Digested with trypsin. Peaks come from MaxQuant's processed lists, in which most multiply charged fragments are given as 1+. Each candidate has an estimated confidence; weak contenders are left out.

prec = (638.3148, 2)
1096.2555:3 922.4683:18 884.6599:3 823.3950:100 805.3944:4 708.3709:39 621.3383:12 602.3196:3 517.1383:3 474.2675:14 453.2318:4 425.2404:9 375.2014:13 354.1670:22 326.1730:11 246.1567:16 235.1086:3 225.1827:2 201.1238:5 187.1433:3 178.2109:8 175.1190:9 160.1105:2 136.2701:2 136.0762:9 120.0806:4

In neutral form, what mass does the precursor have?
The calculation (m/z − 1.00728) × 2 returns 1274.615 Da.

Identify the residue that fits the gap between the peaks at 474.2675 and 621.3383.
The separation is 147.0708, consistent with phenylalanine (F) at residue mass 147.0684.

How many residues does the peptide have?
11 amino acid residues.

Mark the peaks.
{"y1": 175.12, "y2": 246.16, "y3": 375.20, "y4": 474.27, "y5": 621.34, "y6": 708.37, "y7": 823.40, "y8": 922.47, "b3": 354.17, "b4": 453.23, "y7-H2O": 805.39, "a3": 326.17, "a4": 425.24, "int(SF)": 235.11, "F immonium": 120.08}

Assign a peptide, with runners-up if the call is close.
[Gln->pyro-Glu]-QELVDSFVEAR (prob. 0.99)

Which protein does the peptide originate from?
Clustered mitochondria protein homolog (LOC118269190, A0A9R0D4P0, Spodoptera frugiperda), residues 875 to 885; it is shared, with other genes numbering 2.